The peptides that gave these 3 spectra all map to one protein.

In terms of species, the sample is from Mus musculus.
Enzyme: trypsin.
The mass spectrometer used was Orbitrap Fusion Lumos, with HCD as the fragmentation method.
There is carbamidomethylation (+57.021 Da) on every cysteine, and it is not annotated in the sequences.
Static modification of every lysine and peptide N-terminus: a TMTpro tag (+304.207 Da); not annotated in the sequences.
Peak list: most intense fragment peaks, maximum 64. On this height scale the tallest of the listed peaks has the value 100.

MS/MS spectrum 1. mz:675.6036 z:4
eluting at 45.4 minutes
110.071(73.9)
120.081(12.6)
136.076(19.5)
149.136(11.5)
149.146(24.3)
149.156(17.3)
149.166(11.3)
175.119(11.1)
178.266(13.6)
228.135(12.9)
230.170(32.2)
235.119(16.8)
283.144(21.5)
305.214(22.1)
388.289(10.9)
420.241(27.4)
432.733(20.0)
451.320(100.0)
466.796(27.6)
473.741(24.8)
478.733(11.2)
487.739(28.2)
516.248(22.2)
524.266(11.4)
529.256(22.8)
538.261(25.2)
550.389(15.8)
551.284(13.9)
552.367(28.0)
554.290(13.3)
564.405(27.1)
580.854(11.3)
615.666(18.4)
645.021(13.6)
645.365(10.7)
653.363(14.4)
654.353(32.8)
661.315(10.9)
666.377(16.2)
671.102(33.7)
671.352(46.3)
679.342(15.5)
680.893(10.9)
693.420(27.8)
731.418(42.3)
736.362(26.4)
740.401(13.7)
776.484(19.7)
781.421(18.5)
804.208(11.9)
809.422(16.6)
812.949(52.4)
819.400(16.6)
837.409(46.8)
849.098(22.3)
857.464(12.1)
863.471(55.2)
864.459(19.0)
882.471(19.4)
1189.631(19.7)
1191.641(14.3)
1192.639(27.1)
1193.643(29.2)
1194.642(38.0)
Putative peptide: DMQGTHTYTAELDRPDIK
ID confidence: very strong, 99%
Ion assignments: 451.32 [y1], 564.41 [y2], 776.48 [y4], 466.80 [y5^2+], 580.85 [y7^2+], 680.89 [y9^2+], 731.42 [y10^2+], 812.95 [y11^2+], 863.47 [y12^2+], 420.24 [b1], 551.28 [b2], 679.34 [b3], 736.36 [b4], 837.41 [b5], 487.74 [b6^2+], 538.26 [b7^2+], 819.40 [b5-H2O], 478.73 [b6-H2O^2+], 529.26 [b7-H2O^2+], 661.32 [b9-H2O^2+], 671.10 [p-H2O^4+], 671.35 [p-NH3^4+], 110.07 [imm. H], 136.08 [imm. Y], 305.21 [tag ion]

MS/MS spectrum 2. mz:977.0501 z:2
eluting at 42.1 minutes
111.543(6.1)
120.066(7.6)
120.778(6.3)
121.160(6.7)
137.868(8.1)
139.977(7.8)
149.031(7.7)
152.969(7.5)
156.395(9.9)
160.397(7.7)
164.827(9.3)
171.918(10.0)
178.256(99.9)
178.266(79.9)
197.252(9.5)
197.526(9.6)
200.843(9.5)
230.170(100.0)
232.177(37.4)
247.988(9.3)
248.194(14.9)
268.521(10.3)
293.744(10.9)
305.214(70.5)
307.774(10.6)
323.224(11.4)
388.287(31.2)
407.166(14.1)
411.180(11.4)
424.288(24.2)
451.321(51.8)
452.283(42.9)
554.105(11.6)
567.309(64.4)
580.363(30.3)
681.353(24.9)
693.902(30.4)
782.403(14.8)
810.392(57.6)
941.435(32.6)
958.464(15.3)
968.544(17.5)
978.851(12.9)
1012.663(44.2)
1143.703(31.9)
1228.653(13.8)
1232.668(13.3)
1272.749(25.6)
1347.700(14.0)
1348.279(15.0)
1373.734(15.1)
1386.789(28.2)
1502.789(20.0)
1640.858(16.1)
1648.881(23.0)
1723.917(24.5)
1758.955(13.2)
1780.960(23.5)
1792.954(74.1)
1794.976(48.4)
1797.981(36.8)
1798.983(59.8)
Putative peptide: FDNEMKEK
ID confidence: very strong, 99%
Ion assignments: 451.32 [y1], 580.36 [y2], 1012.66 [y3], 1143.70 [y4], 1272.75 [y5], 1386.79 [y6], 693.90 [y6^2+], 452.28 [b1], 567.31 [b2], 681.35 [b3], 810.39 [b4], 941.44 [b5], 1373.73 [b6], 1502.79 [b7], 424.29 [a1], 782.40 [a4], 968.54 [p-NH3^2+], 305.21 [tag ion]

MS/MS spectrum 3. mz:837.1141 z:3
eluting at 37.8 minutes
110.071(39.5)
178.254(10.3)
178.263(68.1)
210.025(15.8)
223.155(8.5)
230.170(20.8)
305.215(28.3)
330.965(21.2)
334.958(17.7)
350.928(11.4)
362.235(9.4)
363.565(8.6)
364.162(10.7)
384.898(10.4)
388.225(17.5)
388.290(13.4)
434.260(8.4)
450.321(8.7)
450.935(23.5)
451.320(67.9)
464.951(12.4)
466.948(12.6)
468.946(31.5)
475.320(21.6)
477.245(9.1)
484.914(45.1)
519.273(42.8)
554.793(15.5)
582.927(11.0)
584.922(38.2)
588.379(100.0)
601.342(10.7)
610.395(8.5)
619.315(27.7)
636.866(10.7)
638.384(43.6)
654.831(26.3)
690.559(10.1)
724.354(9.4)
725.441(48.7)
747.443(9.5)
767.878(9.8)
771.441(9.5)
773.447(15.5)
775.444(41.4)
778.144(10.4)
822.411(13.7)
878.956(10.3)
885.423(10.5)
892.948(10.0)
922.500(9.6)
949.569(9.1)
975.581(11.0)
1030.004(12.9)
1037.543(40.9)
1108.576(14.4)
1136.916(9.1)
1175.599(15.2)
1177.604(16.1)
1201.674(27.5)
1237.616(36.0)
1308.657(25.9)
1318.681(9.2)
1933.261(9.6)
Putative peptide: GLYHFDAEAPEHLHHK
ID confidence: very strong, 99%
Ion assignments: 451.32 [y1], 588.38 [y2], 725.44 [y3], 975.58 [y5], 1201.67 [y7], 601.34 [y7^2+], 636.87 [y8^2+], 362.24 [b1], 475.32 [b2], 638.38 [b3], 775.44 [b4], 388.23 [b4^2+], 1037.54 [b6], 519.27 [b6^2+], 1108.58 [b7], 554.79 [b7^2+], 1237.62 [b8], 619.32 [b8^2+], 1308.66 [b9], 654.83 [b9^2+], 767.88 [b11^2+], 892.95 [b13^2+], 1030.00 [b15^2+], 610.40 [a3], 747.44 [a4], 364.16 [internal-PEH], 477.25 [internal-PEHL], 110.07 [imm. H], 305.22 [tag ion]

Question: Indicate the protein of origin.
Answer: Nebulette (Nebl, Q0II04).

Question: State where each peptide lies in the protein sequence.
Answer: DMQGTHTYTAELDRPDIK (166-183), FDNEMKEK (235-242), GLYHFDAEAPEHLHHK (278-293).

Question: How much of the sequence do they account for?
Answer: Residues covered: 42; residues in the protein: 452; coverage: 9%.